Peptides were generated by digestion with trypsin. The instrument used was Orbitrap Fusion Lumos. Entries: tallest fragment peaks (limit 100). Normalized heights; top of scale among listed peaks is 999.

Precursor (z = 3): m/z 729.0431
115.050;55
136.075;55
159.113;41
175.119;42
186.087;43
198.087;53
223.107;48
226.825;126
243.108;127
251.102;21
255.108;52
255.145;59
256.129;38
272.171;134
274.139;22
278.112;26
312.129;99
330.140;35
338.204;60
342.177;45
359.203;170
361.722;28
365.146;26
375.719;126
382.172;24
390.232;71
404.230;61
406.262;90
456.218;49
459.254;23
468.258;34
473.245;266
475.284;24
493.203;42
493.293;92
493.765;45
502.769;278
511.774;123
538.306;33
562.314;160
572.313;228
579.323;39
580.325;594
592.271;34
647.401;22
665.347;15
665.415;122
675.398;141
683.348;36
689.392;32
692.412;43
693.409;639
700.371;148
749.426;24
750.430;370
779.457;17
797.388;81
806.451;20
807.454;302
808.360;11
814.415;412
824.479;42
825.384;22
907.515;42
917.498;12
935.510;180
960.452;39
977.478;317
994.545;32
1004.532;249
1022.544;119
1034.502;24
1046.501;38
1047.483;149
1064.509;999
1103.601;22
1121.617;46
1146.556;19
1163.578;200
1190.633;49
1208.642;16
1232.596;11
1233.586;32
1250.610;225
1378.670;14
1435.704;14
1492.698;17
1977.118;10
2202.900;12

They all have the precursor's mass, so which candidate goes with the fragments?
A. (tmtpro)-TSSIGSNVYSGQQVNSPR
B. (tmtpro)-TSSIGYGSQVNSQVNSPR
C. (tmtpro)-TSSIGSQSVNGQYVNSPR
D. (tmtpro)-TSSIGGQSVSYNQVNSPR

D; (tmtpro)-TSSIGGQSVSYNQVNSPR. Matched ions (b and y): 13 for A, 13 for B, 13 for C and 23 for D.

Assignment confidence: high
Interpreted peaks: 115.050 internal GG; 136.075 Imm-Y; 175.119 y(1); 186.087 internal GQ; 223.107 internal SY-CO; 243.108 internal NQ; 251.102 internal SY; 255.145 y(2)-NH3; 256.129 internal SVS-H2O; 272.171 y(2); 274.139 internal SVS; 278.112 internal YN; 330.140 internal GGQS; 342.177 y(3)-NH3; 359.203 y(3); 365.146 internal SYN; 406.262 b(1); 456.218 y(4)-NH3; 473.245 y(4); 475.284 b(2)-H2O; 493.203 internal SYNQ; 493.293 b(2); 562.314 b(3)-H2O; 572.313 y(5); 580.325 b(3); 665.415 a(4); 675.398 b(4)-H2O; 683.348 y(6)-NH3; 693.409 b(4); 700.371 y(6); 750.430 b(5); 779.457 a(6); 797.388 y(7)-NH3; 807.454 b(6); 814.415 y(7); 907.515 a(7); 917.498 b(7)-H2O; 935.510 b(7); 960.452 y(8)-NH3; 977.478 y(8); 994.545 a(8); 1004.532 b(8)-H2O; 1022.544 b(8); 1046.501 y(9)-H2O; 1047.483 y(9)-NH3; 1064.509 y(9); 1103.601 b(9)-H2O; 1121.617 b(9); 1146.556 y(10)-NH3; 1163.578 y(10); 1190.633 b(10)-H2O; 1208.642 b(10); 1232.596 y(11)-H2O; 1233.586 y(11)-NH3; 1250.610 y(11); 1378.670 y(12); 1492.698 y(14)